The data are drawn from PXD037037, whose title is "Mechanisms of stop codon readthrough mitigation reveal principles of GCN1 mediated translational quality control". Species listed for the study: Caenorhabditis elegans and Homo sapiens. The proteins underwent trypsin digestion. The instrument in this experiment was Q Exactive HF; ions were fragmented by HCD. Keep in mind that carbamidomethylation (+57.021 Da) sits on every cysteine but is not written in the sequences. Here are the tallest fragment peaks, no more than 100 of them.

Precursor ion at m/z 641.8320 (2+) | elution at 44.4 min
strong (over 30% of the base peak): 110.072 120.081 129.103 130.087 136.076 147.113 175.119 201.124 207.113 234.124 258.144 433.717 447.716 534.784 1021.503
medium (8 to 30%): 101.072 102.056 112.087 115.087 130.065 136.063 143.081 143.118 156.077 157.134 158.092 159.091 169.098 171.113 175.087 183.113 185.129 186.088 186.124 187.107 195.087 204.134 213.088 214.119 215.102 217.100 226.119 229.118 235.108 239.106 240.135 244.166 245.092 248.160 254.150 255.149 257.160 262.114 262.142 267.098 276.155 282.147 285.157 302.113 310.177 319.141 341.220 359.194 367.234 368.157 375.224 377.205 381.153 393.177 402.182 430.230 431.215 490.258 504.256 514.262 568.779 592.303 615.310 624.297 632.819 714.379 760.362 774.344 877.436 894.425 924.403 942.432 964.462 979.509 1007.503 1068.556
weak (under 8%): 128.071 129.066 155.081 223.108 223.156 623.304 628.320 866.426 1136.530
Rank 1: VDWAREHLEK
Estimated confidence: 0.99
Error: +2.2 ppm; Intensity explained: 35%; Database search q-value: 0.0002; Organism: Caenorhabditis elegans; Order not shown by the fragments: W3-R5, E6-H7
Peak labels: 102.056 (immonium E), 110.072 (immonium H), 112.087 (immonium R-NH3), 129.103 (y1-H2O), 130.087 (y1-NH3), 147.113 (y1), 159.091 (immonium W), 187.107 (a2), 215.102 (b2), 258.144 (y2-H2O), 276.155 (y2), 447.716 (b7++), 504.256 (b8++), 534.784 (y8++), 568.779 (b9++), 592.303 (y9++), 628.320 (b5), 632.819 (prec-H2O++), 866.426 (a7), 894.425 (b7), 979.509 (a8), 1007.503 (b8), 1068.556 (y8), 1136.530 (b9)
Likely also present: NFGSYVTHETK (2+, m/z 641.81): 248.160 (y2), 319.141 (b3), 377.205 (y3), 514.262 (y4), 615.310 (y5), 714.379 (y6), 877.436 (y7)